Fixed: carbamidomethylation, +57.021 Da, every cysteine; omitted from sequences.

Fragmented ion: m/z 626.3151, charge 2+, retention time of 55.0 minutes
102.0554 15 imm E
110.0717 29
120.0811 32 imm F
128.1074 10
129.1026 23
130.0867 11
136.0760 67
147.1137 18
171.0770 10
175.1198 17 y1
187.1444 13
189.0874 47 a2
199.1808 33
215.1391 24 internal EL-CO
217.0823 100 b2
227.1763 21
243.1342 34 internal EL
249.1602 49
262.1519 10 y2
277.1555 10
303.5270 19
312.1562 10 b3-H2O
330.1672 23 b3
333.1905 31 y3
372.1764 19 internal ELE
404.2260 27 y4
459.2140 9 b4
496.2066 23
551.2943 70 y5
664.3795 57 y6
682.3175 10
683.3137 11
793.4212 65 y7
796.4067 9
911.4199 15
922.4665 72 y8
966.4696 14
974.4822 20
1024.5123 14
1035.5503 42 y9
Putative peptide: SELEELFAASR, probability 99%
Modifications: none
Molecular formula: C54H86N14O20
Calculated mass: 1250.6143 Da
Precursor error: +1.1 ppm
Bond coverage: 9 of 10
From protein: Aspartate carbamoyltransferase (pyrB, A0ABT6TPK4)
Measured neutral mass: 1250.616 Da
Order taken from the database: S1-E2

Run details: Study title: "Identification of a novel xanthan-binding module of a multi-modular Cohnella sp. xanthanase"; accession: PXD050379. Sample organism: Cohnella sp. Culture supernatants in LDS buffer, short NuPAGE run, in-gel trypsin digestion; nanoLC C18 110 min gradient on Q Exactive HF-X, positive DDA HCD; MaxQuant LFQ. Conditions of this sample: strain: 56 VKM B-36720; genome: JAZDQE000000000; material: culture supernatant (secretome); extract: in-gel tryptic digest. The digesting enzyme was trypsin. Fragmentation: HCD.